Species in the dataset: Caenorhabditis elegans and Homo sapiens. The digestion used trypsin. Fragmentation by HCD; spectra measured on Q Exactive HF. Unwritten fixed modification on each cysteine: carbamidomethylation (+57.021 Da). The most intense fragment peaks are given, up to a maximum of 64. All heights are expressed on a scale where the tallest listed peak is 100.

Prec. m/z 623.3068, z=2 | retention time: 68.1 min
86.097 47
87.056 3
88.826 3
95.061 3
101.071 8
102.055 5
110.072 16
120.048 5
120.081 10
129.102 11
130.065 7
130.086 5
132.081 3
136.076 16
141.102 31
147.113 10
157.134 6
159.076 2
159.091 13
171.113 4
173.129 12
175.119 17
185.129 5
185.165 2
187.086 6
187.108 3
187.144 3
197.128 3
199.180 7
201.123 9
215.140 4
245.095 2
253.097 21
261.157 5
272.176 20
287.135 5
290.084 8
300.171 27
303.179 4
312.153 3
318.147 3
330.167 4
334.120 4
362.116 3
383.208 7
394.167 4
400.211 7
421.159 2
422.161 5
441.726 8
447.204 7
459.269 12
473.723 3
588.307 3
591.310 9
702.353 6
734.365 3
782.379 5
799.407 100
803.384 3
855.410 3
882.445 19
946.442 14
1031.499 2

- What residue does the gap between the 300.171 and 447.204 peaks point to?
  The gap comes to 147.033. The residue that fits is methionine (M) with oxidation, residue mass 147.035.

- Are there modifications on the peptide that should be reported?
  Yes, it carries oxidation on M3.

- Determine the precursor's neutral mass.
  Multiplying (m/z − 1.00728) by 2 gives a neutral mass of 1244.599 Da.

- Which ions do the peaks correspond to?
  175.119 y1, 303.179 y2, 459.269 y4, 588.307 y5, 702.353 y6, 799.407 y7, 400.211 y7²⁺, 946.442 y8, 473.723 y8²⁺, 300.171 b2, 447.204 b3, 782.379 y7-NH3, 882.445 y8-CH4SO, 441.726 y8-CH4SO²⁺, 383.208 b3-CH4SO, 272.176 a2, 591.310 parent-CH4SO²⁺, 245.095 int. M(+15.99)P, 334.120 int. WM(+15.99), 86.097 immonium L/I, 87.056 immonium N, 101.071 immonium Q, 102.055 immonium E, 159.091 immonium W

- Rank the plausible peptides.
  IWM(+15.99)PNEGVQR
Probability correct: 0.99
Competing matches: none found

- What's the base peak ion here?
  mz=799.407; ion=y7; description=the last 7 residues (PNEGVQR), charge 1+

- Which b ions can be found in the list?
  b2 and b3.

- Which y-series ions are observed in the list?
  y1, y2, y4, y5, y6, y7 and y8.